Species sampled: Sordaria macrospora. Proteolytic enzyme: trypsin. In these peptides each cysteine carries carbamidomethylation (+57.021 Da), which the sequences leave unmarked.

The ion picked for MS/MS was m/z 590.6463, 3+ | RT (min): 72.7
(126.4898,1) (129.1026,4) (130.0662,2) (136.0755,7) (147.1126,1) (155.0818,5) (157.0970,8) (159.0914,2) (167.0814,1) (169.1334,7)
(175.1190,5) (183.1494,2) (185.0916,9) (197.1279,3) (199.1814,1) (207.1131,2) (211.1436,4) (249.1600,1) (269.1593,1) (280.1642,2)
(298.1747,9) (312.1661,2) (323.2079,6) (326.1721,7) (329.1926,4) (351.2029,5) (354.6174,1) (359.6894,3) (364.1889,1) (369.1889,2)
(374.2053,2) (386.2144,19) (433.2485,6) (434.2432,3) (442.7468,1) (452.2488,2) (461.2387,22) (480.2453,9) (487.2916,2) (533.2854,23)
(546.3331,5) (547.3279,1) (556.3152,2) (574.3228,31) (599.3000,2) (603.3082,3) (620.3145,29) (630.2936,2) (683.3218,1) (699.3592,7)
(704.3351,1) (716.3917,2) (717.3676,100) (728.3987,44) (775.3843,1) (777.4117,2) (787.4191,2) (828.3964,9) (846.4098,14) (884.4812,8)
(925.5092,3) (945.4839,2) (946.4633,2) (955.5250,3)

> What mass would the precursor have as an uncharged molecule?
Subtract 1.00728 from the m/z and multiply the result by 3: 1768.917 Da.

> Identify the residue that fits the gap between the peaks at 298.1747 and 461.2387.
They sit 163.0640 apart, and that matches tyrosine (Y) (residue mass 163.0633).

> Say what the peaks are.
175.1190	y1 +R
329.1926	y3 +PG
386.2144	y4 +G
533.2854	y5 +F
620.3145	y6 +S
717.3676	y7 +P
846.4098	y8 +E
945.4839	y9 +V
185.0916	b2 +SP
298.1747	b3 +I
461.2387	b4 +Y
574.3228	b5 +I
728.3987	b7 +PG
312.1661	y3-NH3
369.1889	y4-NH3
699.3592	y7-H2O
828.3964	y8-H2O
167.0814	b2-H2O
280.1642	b3-H2O
556.3152	b5-H2O
157.0970	a2
155.0818	internal-PG
169.1334	internal-PV-CO
183.1494	internal-PI-CO
197.1279	internal-PV
211.1436	internal-PI
326.1721	internal-PVE
351.2029	internal-PGPV
374.2053	internal-PIY
480.2453	internal-PGPVE
487.2916	internal-PIYI
136.0755	immonium Y

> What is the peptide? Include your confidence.
SPIYIPGPVEPSFGPGR (very strong)

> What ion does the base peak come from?
At m/z 717.3676: y7, corresponding to the last 7 residues (PSFGPGR), charge 1+.

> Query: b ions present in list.
b2, b3, b4, b5 and b7.

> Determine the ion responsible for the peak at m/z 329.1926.
Peak m/z 329.1926 -> y3: the last 3 residues (PGR), charge 1+.